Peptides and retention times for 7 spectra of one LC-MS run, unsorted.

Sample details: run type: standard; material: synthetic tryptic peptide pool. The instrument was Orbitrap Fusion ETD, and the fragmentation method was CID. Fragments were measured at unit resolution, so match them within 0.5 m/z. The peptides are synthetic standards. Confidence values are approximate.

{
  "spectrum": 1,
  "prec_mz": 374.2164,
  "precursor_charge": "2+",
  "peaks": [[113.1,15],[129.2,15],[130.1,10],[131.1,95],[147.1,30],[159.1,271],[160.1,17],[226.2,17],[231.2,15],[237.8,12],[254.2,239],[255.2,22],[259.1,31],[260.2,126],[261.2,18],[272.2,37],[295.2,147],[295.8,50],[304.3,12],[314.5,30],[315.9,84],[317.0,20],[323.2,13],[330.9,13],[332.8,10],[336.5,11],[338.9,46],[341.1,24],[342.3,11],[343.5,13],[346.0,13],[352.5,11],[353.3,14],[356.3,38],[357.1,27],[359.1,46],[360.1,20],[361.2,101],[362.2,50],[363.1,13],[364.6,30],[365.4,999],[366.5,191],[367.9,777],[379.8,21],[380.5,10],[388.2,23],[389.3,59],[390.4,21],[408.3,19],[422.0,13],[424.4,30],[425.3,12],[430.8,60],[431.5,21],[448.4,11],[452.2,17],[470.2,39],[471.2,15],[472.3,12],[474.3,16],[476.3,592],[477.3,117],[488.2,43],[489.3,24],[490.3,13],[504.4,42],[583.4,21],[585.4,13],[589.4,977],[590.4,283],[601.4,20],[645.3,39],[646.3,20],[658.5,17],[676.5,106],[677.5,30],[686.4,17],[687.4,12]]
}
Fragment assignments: {"365.4": "precursor-H2O 2+", "589.4": "y5", "476.3": "y4", "590.4": "y5 13C", "159.1": "b2", "254.2": "b3-H2O", "295.2": "y5 2+", "260.2": "y2", "477.3": "y4 13C", "676.5": "y6", "131.1": "a2", "389.3": "y3", "359.1": "b4", "488.2": "b5", "470.2": "b5-H2O", "272.2": "b3", "147.1": "y1", "677.5": "y6 13C", "341.1": "b4-H2O", "583.4": "b6-H2O", "390.4": "y3 13C", "601.4": "b6", "471.2": "b5-H2O 13C"}
Ranked matches:
1) ASISELK | 95%
Retention time: 21.3 min

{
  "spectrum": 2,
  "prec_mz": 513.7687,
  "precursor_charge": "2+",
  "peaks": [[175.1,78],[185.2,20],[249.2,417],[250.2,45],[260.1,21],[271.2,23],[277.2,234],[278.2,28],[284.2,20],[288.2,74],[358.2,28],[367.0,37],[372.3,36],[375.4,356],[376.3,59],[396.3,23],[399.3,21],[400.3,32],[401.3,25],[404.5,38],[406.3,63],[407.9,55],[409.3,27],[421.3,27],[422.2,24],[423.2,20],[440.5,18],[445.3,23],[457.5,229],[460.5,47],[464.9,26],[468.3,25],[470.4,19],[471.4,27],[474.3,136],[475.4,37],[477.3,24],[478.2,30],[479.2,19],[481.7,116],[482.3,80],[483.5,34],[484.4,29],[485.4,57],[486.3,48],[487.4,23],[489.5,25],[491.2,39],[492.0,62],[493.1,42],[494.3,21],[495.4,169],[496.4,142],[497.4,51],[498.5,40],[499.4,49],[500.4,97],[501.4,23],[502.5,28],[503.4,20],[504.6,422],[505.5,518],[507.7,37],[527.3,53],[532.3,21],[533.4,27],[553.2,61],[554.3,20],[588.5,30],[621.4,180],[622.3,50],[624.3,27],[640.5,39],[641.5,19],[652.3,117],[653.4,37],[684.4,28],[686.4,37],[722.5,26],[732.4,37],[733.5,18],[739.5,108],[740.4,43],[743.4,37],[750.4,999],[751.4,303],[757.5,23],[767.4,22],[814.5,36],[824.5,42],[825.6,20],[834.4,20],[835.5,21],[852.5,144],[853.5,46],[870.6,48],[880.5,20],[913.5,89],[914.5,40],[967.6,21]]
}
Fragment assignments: {"750.4": "y6", "504.6": "precursor-H2O 2+", "249.2": "a2", "375.4": "y3", "751.4": "y6 13C", "277.2": "b2", "457.5": "y7 2+", "621.4": "y5", "852.5": "b7", "474.3": "y4", "652.3": "b5", "739.5": "b6", "913.5": "y7", "175.1": "y1", "288.2": "y2", "406.3": "b3", "553.2": "b4", "376.3": "y3 13C", "622.3": "y5 13C", "853.5": "b7 13C", "740.4": "b6 13C", "914.5": "y7 13C", "653.4": "b5 13C", "475.4": "y4 13C", "732.4": "y6-H2O", "358.2": "y3-NH3", "271.2": "y2-NH3", "554.3": "b4 13C", "834.4": "b7-H2O"}
Ranked matches:
1) LYEM[+15.9949]VSLR | 99%
Retention time: 29.3 min

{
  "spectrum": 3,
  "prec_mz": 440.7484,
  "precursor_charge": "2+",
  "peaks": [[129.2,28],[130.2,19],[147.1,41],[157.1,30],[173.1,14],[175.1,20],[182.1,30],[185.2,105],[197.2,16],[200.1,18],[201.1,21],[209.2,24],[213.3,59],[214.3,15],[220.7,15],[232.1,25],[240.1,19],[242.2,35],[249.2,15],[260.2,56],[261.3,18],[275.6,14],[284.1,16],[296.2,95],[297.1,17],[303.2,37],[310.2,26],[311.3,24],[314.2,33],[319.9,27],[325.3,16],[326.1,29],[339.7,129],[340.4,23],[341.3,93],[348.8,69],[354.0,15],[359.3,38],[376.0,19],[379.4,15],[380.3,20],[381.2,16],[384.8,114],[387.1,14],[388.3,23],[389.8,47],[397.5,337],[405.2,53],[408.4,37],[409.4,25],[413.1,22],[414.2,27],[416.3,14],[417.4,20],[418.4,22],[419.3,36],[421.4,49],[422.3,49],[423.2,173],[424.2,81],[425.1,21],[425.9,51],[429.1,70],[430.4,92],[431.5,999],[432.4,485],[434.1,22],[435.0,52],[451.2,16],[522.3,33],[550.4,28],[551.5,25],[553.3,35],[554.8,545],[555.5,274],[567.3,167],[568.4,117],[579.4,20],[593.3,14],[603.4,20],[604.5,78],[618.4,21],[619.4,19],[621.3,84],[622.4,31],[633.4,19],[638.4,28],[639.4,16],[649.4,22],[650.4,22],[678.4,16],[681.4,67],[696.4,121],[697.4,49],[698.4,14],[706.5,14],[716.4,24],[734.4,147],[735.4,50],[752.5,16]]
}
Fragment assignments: {"431.5": "precursor-H2O 2+", "397.5": "y7 2+", "423.2": "a4", "567.3": "y5", "734.4": "b7", "696.4": "y6", "185.2": "b2", "296.2": "b3-H2O", "341.3": "y3-H2O", "430.4": "y4", "621.3": "b6", "260.2": "y2", "735.4": "b7 13C", "697.4": "y6 13C", "147.1": "y1", "359.3": "y3", "314.2": "b3", "522.3": "b5", "622.4": "b6 13C", "157.1": "a2", "550.4": "y5-NH3", "716.4": "b7-H2O"}
Ranked matches:
1) SPEHAVLK | 99%
Retention time: 17.5 min

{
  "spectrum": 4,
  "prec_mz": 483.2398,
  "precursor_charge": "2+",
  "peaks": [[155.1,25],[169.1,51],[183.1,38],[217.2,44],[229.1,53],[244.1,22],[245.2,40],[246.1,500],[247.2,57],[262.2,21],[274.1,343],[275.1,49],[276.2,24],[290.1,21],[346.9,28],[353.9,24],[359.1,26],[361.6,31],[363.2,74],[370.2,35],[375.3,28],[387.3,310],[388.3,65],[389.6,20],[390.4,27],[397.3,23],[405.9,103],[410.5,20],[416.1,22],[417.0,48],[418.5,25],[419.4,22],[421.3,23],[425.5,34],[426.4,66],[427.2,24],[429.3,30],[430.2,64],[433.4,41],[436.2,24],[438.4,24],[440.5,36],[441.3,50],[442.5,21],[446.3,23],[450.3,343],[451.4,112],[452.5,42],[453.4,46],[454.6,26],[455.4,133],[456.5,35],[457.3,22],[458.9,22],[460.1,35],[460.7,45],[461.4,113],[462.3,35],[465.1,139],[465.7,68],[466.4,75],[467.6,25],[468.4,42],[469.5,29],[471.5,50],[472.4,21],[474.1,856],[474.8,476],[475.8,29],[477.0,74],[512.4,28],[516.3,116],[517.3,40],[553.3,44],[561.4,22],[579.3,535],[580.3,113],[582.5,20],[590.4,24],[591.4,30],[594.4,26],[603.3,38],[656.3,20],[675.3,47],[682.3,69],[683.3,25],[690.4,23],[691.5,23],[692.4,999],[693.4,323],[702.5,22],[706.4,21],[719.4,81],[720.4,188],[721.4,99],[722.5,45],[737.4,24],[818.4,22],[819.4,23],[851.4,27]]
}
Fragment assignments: {"692.4": "y6", "474.1": "precursor-H2O 2+", "579.3": "y5", "246.1": "a2", "450.3": "y4", "274.1": "b2", "693.4": "y6 13C", "387.3": "b3", "516.3": "b4", "580.3": "y5 13C", "451.4": "y4 13C", "363.2": "y3", "388.3": "b3 13C", "517.3": "b4 13C", "603.3": "b5", "276.2": "y2", "690.4": "b6"}
Ranked matches:
1) C[+57.0215]LLESSTR | 95%
Retention time: 21.8 min

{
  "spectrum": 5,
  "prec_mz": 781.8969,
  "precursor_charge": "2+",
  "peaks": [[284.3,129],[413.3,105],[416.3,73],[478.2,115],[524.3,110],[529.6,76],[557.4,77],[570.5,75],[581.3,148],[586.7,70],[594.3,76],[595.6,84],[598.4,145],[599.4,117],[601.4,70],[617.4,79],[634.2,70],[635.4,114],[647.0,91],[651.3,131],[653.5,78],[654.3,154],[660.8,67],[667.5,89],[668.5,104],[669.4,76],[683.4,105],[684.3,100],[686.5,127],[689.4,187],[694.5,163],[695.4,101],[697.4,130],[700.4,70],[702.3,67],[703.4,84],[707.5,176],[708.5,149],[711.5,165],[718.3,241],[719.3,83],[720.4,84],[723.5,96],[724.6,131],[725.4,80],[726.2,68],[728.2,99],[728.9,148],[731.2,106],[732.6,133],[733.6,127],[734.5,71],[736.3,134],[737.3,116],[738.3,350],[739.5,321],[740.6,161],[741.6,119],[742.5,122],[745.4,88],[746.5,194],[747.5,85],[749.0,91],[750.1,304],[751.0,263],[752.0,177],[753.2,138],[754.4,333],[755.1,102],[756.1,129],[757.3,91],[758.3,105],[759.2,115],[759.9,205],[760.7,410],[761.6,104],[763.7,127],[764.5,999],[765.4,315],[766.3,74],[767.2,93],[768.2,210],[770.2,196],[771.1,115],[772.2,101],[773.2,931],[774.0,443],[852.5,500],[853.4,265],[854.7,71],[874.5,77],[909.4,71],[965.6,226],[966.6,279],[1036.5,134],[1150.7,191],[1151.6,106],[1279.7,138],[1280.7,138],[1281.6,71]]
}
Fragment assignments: {"773.2": "precursor-H2O 2+", "852.5": "y7", "853.4": "y7 13C", "965.6": "y8", "1150.7": "y10", "689.4": "y6", "711.5": "b6", "581.3": "b5-NH3", "598.4": "b5", "1279.7": "y11", "1280.7": "y11 13C", "1036.5": "y9", "284.3": "b2", "1151.6": "y10 13C", "413.3": "b3", "874.5": "b7", "529.6": "y5", "416.3": "y4"}
Ranked matches:
1) PWENAIYC[+57.0215]LAVAR | 99%
Retention time: 48.0 min

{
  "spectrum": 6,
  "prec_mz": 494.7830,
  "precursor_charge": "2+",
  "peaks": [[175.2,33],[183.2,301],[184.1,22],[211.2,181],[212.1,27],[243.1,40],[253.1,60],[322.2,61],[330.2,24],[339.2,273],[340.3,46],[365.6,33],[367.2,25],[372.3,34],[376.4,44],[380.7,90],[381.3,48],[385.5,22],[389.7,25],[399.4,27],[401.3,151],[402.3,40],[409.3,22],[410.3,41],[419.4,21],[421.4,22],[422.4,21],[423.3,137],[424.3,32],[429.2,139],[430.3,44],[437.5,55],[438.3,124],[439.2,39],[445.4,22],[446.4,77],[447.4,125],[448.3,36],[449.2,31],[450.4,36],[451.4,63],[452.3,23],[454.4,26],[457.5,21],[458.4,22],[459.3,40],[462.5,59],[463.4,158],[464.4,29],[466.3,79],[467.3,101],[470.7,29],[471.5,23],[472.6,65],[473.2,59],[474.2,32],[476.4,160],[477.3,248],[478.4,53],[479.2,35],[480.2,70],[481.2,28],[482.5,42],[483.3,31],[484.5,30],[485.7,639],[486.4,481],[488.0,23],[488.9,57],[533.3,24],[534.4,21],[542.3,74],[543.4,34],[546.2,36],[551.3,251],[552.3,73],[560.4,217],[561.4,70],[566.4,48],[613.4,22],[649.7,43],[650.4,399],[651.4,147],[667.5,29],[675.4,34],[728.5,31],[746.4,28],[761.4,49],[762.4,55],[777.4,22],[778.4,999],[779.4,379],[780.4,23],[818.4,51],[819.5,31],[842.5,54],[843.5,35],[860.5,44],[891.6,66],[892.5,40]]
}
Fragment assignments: {"778.4": "y6", "485.7": "precursor-H2O 2+", "650.4": "y5", "779.4": "y6 13C", "183.2": "a2", "339.2": "b3", "551.3": "y4", "211.2": "b2", "651.4": "y5 13C", "423.3": "y3", "438.3": "b4", "380.7": "y6-H2O 2+", "552.3": "y4 13C", "891.6": "y7", "761.4": "y6-NH3", "566.4": "b5", "892.5": "y7 13C", "439.2": "b4 13C", "175.2": "y1", "424.3": "y3 13C", "667.5": "b6", "533.3": "y4-H2O"}
Ranked matches:
1) PIQVQTFR | 99%
Retention time: 28.7 min

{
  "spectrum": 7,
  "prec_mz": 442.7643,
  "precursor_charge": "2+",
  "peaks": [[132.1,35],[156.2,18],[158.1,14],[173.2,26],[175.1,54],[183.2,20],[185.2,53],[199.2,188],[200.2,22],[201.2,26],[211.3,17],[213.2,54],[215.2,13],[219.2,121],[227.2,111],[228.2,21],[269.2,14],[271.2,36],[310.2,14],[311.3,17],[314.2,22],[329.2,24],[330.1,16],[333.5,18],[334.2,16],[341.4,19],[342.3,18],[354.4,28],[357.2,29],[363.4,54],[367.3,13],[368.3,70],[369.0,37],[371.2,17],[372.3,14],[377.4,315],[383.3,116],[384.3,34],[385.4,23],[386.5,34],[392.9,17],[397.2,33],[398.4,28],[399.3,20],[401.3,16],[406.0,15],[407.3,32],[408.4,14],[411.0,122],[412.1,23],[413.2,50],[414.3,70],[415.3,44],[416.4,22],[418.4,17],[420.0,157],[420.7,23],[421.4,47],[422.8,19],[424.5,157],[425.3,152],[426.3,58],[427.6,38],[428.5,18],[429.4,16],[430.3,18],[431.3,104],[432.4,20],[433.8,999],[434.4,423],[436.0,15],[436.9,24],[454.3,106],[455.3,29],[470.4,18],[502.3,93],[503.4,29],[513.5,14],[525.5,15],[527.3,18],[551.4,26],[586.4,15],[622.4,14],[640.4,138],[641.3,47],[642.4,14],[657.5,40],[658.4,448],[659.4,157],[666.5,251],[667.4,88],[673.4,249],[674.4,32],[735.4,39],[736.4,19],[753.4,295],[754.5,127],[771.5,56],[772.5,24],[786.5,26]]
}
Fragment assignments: {"433.8": "precursor-H2O 2+", "658.4": "y6", "377.4": "b7 2+ or y7-H2O 2+", "753.4": "b7", "666.5": "b6", "199.2": "a2", "659.4": "y6 13C", "640.4": "y6-H2O", "219.2": "y2", "383.3": "b3", "227.2": "b2", "454.3": "b4", "431.3": "y4", "502.3": "y5", "667.4": "b6 13C", "771.5": "y7", "413.2": "y4-H2O", "735.4": "b7-H2O", "132.1": "y1", "384.3": "b3 13C", "503.4": "y5 13C", "455.3": "b4 13C", "551.4": "b5", "201.2": "y2-H2O", "772.5": "y7 13C", "432.4": "y4 13C"}
Ranked matches:
1) LIRAPDSL | 99%
Retention time: 31.3 min